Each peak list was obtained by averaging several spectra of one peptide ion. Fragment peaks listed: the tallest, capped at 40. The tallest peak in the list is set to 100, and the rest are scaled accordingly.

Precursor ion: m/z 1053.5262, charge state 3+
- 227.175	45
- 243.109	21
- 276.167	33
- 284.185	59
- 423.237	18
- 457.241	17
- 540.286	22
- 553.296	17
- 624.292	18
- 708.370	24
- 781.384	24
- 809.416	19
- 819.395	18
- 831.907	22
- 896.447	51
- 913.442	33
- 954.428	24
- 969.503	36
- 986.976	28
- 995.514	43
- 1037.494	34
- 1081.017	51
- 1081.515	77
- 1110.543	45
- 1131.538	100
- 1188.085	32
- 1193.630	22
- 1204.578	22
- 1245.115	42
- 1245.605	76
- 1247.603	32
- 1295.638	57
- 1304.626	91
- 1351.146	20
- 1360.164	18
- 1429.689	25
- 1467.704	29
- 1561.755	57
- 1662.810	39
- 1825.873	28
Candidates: {"ILTNQTN(deam)LTSTFYTGAIGHDLSTGVEFTR": "speculative, 35%", "ILTN(deam)QTNLTSTFYTGAIGHDLSTGVEFTR": "speculative, 25%", "something unlisted": "tentative, 40%"}
The peaks do not settle the modification site.
Peak annotations (top candidate): {"b2": 227.175, "y2": 276.167, "y3": 423.237, "int LTNQ": 457.241, "b5-NH3": 553.296, "y6": 708.370, "y7": 809.416, "y8": 896.447, "b24-H2O^2": 1245.605, "b25-NH3^2": 1295.638, "b26-NH3^2": 1360.164}

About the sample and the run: The biological material was derived from Escherichia coli. The peptide ions were fragmented by HCD.